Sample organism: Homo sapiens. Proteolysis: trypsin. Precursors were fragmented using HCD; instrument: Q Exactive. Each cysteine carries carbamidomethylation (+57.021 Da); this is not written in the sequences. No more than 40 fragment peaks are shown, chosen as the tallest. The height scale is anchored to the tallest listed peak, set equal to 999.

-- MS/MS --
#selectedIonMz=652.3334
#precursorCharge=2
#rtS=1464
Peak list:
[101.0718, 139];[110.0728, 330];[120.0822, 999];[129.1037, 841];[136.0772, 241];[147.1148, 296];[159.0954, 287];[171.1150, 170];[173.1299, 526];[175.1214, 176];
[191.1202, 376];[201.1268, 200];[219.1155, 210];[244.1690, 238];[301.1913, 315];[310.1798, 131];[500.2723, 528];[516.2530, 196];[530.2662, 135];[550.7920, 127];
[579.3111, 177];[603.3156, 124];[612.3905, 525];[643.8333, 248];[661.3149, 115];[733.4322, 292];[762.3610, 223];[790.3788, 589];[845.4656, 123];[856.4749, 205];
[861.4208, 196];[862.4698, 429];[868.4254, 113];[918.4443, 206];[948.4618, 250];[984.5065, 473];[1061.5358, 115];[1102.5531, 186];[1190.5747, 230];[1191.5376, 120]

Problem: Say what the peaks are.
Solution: y1 +K at 147.1148 | y2 +Y at 310.1798 | y4 +GY at 530.2662 | y5 +M at 661.3149 | y6 +T at 762.3610 | y7 +V at 861.4208 | y8 +S at 948.4618 | y11 +GGQ at 1190.5747 | b2 +IG at 171.1150 | y1-H2O at 129.1037 | immonium Q at 101.0718 | immonium Y at 136.0772

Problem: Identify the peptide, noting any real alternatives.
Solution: IGGQSVTMGYYK [0.99]

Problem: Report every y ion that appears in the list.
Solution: y1, y2, y4, y5, y6, y7, y8 and y11.